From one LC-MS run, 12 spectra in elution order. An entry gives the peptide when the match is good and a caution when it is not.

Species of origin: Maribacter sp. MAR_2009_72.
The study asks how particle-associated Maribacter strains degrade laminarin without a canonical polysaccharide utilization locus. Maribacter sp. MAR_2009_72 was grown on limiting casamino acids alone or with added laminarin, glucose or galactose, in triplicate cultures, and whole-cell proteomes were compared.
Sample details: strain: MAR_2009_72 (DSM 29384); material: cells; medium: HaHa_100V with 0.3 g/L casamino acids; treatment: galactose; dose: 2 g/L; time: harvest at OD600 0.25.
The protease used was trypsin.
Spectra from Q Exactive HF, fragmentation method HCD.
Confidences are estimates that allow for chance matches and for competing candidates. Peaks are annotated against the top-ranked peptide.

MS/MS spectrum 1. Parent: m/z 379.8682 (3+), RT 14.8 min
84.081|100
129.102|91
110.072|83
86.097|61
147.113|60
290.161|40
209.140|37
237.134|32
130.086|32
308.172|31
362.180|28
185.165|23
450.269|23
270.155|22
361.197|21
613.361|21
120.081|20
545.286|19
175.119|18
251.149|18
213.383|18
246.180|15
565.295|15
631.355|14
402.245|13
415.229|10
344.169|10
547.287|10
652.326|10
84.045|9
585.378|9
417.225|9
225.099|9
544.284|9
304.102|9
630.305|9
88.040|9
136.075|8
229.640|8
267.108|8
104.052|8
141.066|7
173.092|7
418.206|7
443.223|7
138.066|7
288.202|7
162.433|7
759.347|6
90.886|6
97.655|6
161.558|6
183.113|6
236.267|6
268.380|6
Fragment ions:
84.081,immonium K-NH3
88.040,immonium D
120.081,immonium F
129.102,y1-H2O
130.086,y1-NH3
147.113,y1
183.113,b2-NH3
246.180,y2
362.180,y7++
415.229,b5
450.269,y4
547.287,y5-H2O
565.295,y5
652.326,y6
Best match: AKASGASDGFVK
Est. probability: 0.98
Molecular formula: C49H80N14O17
Share of listed intensity explained: 39%

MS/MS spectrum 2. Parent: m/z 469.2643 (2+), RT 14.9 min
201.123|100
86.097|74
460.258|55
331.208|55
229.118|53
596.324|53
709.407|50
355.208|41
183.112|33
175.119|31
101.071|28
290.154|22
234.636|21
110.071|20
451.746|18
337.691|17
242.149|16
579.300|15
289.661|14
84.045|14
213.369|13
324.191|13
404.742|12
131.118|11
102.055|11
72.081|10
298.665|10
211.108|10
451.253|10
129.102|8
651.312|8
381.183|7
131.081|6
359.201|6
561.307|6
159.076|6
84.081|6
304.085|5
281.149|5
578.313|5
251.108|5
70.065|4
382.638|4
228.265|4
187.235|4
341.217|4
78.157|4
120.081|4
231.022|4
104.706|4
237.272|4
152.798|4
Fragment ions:
72.081,immonium V
84.045,immonium E-H2O
86.097,immonium L/I
101.071,immonium Q
102.055,a1
110.071,immonium H
175.119,y1
201.123,a2
211.108,b2-H2O
229.118,b2
234.636,y4++
242.149,internal LQ
290.154,y5-NH3++
298.665,y5++
324.191,b3-H2O
331.208,y3
341.217,internal VLQ
355.208,y6++
404.742,y7++
460.258,precursor-H2O++
579.300,y5-NH3
596.324,y5
709.407,y6
Best match: EVLQHGVR
Est. probability: 0.95
Molecular formula: C40H68N14O12
Share of listed intensity explained: 76%

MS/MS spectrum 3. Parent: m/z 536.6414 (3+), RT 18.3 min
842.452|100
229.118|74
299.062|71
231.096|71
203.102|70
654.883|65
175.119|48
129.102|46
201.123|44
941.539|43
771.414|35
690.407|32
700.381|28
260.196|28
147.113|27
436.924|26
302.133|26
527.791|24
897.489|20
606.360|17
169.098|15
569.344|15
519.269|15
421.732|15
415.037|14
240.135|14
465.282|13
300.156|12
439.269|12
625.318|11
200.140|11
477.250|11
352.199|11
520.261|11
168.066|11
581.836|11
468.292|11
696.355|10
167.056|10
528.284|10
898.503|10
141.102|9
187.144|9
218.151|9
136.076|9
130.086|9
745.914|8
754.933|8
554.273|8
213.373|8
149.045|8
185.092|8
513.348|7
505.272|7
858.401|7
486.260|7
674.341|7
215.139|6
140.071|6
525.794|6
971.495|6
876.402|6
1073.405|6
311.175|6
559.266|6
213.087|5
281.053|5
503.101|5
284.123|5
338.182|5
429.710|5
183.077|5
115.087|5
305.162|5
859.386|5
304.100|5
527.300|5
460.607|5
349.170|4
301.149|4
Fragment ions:
129.102,y1-H2O
130.086,y1-NH3
147.113,y1
201.123,a2
229.118,b2
240.135,internal APA
260.196,y2
300.156,b3
436.924,y12+++
439.269,internal PNKV
460.607,y13+++
465.282,internal PAAKP
468.292,internal KPNK
486.260,y4-NH3
606.360,y11++
654.883,y12++
690.407,y13++
745.914,y14-H2O++
754.933,y14++
941.539,y8
Best match: VEAPAAKPNKVNEIK
Est. probability: 0.95
Molecular formula: C71H122N20O22
Share of listed intensity explained: 36%

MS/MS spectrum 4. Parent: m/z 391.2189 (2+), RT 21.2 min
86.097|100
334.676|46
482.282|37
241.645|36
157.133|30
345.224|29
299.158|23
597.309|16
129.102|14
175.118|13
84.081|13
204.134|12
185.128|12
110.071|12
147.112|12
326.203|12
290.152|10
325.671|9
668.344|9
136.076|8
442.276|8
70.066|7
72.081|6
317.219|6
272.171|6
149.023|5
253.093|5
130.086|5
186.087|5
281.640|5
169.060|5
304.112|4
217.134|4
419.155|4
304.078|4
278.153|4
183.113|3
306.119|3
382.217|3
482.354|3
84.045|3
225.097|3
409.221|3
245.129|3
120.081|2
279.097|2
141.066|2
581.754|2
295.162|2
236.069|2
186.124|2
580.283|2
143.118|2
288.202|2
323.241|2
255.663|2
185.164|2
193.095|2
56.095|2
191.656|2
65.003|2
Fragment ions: no assignments
Best match: not identified

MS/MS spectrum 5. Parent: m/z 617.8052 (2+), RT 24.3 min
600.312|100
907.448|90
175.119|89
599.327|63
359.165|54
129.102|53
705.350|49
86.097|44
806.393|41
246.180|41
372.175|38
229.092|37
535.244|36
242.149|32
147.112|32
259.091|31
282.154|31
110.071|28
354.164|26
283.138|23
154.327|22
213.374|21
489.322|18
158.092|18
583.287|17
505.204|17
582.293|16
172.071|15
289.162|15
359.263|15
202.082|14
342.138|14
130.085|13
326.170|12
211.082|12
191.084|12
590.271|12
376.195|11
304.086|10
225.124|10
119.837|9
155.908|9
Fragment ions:
86.097,immonium L/I
158.092,y1-NH3
172.071,b2
175.119,y1
211.082,b3-H2O
229.092,b3
359.165,y3-H2O
535.244,y5
705.350,y7
806.393,y8
907.448,y9
Best match: GNGVTTGISASDR
Est. probability: 0.99
Molecular formula: C48H83N17O21
Share of listed intensity explained: 39%

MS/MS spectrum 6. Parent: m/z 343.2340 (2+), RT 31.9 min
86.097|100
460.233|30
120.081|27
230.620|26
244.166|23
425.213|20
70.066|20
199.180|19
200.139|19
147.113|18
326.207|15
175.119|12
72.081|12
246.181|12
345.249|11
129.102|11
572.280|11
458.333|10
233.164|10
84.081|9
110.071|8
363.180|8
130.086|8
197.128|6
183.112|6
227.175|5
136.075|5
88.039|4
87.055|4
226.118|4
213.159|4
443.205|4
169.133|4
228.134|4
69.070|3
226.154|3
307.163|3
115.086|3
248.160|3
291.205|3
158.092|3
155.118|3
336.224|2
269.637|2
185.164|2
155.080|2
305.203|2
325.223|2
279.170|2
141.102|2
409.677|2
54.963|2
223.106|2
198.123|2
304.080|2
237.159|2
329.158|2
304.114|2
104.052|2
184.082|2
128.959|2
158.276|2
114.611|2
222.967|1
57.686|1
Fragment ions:
72.081,immonium V
84.081,immonium K-NH3
86.097,immonium L/I
129.102,y1-H2O
130.086,y1-NH3
147.113,y1
200.139,a3
228.134,b3
246.181,y2
345.249,y3
458.333,y4
Best match: GIGLVVK
Est. probability: 0.40
Also possible: something else (0.60)

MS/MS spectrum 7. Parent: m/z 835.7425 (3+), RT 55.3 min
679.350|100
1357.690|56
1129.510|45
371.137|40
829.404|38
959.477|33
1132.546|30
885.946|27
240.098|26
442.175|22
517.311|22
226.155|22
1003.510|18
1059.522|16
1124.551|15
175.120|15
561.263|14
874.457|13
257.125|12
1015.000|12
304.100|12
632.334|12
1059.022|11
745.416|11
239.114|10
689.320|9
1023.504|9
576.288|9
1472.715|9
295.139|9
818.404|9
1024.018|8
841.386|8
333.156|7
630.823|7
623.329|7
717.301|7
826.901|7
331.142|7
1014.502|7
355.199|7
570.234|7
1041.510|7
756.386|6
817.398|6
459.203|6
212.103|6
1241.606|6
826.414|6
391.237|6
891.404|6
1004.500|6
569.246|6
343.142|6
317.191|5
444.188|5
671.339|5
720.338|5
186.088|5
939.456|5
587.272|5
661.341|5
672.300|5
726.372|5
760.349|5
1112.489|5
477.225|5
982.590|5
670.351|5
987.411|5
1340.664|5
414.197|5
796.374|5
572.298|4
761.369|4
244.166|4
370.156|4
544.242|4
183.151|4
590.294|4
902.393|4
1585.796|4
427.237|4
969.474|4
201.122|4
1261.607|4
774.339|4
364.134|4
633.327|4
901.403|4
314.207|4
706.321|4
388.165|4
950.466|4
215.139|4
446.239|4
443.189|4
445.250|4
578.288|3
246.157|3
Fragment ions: no assignments
Best match: unknown

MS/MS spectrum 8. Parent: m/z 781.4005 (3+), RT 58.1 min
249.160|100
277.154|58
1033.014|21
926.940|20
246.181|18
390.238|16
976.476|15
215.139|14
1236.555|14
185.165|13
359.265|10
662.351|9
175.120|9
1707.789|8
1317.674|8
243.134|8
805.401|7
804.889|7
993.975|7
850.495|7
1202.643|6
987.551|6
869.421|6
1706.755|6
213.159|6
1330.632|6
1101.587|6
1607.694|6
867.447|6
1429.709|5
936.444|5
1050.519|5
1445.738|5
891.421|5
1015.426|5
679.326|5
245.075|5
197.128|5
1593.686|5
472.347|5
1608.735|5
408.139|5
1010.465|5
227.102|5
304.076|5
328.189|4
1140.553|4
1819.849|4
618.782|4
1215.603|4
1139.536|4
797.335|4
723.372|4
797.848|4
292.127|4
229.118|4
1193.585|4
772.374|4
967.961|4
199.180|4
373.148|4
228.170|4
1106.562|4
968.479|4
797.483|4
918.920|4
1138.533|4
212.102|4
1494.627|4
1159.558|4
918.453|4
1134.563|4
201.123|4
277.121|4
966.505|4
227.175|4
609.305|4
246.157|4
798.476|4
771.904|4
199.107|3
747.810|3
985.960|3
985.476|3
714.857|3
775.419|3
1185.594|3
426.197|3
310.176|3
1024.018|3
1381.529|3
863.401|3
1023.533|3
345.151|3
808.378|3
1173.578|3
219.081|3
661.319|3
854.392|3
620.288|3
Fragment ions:
185.165,internal LV-CO
199.180,internal IL-CO
213.159,internal LV
227.175,internal IL
228.170,y2-H2O
245.075,internal DE
246.181,y2
249.160,a2
277.154,b2
292.127,internal YQ
359.265,y3
390.238,b3
408.139,internal DEY
472.347,y4
714.857,y12-NH3++
723.372,y12++
804.889,y13++
850.495,y7
869.421,y14++
926.940,y15++
967.961,y16-NH3++
976.476,y16++
987.551,y8
1024.018,y17-H2O++
1033.014,y17++
1101.587,y9
1139.536,b9
1202.643,y10
1317.674,y11
1445.738,y12
1706.755,b14
Best match: YILVDEYQDTNHSQYLIVK isolated at M+1
Est. probability: 0.90
Molecular formula: C107H161N25O34
Share of listed intensity explained: 54%

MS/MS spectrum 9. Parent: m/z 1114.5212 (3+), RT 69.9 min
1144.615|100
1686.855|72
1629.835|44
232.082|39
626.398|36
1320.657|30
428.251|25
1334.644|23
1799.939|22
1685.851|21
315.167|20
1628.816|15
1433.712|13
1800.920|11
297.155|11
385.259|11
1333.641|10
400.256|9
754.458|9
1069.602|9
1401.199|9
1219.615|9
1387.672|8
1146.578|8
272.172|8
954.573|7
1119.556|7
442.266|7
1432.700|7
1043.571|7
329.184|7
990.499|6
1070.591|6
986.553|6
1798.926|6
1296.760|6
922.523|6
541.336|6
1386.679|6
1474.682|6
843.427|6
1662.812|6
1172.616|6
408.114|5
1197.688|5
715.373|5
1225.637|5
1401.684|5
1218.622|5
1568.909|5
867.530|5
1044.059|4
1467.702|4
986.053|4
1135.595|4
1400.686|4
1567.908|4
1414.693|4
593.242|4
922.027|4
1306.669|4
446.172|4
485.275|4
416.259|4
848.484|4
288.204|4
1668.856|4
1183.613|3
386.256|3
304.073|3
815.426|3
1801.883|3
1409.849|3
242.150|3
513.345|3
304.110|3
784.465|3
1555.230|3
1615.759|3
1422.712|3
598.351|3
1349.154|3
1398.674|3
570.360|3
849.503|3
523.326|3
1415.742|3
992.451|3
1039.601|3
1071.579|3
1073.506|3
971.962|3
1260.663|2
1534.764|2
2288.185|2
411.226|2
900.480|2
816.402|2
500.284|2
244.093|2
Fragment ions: no assignments
Best match: unknown
Some peaks fit a peptide that may have been co-isolated: VSQIIGPVVDVEFQSGADLPR (2+, m/z 1113.60): y2 272.172, b3 315.167, y3 385.259, b4 428.251, y4 500.284, b5 541.336, b6 598.351, y7 715.373, y8 843.427, y9 990.499, y12 1333.641, y13 1432.700, y16 1685.851, y17 1798.926

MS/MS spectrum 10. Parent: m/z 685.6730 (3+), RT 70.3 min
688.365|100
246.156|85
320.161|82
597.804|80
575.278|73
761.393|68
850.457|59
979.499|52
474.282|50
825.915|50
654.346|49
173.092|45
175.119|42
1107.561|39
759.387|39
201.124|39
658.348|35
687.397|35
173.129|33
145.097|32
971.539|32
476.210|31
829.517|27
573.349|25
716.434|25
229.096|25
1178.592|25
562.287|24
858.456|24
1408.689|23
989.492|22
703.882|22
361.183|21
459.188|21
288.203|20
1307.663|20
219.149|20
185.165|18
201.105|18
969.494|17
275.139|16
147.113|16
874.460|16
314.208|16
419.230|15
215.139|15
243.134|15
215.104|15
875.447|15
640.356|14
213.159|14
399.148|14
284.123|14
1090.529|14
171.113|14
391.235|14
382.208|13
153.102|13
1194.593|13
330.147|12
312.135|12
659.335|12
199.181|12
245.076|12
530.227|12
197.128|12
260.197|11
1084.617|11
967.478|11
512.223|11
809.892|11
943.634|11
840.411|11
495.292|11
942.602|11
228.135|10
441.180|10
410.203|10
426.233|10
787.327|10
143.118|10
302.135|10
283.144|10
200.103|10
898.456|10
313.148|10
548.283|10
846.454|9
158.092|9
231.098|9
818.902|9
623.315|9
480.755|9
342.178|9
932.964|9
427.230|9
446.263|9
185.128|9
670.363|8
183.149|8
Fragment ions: no assignments
Best match: not identified

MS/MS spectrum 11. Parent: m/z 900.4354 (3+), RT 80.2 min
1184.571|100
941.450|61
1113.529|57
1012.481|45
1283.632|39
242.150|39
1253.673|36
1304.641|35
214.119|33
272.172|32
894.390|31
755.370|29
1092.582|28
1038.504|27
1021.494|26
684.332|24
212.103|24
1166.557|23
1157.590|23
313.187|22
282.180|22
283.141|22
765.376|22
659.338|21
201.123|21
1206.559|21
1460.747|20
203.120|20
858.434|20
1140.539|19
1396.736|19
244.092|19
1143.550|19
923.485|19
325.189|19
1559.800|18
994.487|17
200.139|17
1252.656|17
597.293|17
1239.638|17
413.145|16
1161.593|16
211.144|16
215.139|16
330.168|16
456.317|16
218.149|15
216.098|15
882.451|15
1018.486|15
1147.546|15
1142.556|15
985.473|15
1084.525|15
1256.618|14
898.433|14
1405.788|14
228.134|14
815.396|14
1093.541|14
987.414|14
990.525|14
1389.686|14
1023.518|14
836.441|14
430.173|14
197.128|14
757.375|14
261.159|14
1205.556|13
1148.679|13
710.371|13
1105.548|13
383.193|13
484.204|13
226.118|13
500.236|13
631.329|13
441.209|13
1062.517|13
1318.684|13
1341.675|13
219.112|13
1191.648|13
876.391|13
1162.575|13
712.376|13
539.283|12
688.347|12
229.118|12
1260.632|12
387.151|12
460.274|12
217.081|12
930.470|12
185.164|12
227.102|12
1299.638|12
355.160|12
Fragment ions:
200.139,y2-H2O
201.123,y2-NH3
214.119,b2
218.149,y2
313.187,b3
460.274,y4
684.332,y12-H2O++
836.441,y7
923.485,y8
994.487,b9-NH3
1021.494,y9-NH3
1038.504,y9
1142.556,b10
1143.550,b10 13C
Best match: VNVMYAGYLMDGSLFDSNYVEIAK
Est. probability: 0.65
Also possible: something else (0.35)

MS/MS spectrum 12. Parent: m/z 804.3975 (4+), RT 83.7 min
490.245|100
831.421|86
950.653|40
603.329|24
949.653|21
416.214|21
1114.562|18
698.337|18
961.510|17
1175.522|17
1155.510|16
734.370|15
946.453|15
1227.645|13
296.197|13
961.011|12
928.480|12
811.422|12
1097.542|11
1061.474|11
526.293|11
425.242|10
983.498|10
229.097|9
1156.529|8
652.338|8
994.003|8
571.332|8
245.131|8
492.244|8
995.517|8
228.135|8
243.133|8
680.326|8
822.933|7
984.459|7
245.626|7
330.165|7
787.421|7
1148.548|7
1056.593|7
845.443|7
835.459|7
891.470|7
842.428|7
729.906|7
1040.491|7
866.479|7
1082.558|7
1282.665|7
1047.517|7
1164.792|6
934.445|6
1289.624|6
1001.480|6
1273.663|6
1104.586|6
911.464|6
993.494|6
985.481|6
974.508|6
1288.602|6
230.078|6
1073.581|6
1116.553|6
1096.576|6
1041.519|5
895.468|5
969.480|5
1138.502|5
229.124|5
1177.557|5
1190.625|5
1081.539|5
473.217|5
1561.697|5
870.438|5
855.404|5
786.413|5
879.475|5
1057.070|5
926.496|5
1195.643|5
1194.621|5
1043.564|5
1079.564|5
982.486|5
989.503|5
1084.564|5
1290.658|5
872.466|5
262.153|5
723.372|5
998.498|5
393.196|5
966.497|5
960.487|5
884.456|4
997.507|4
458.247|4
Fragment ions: no assignments
Best match: no reliable match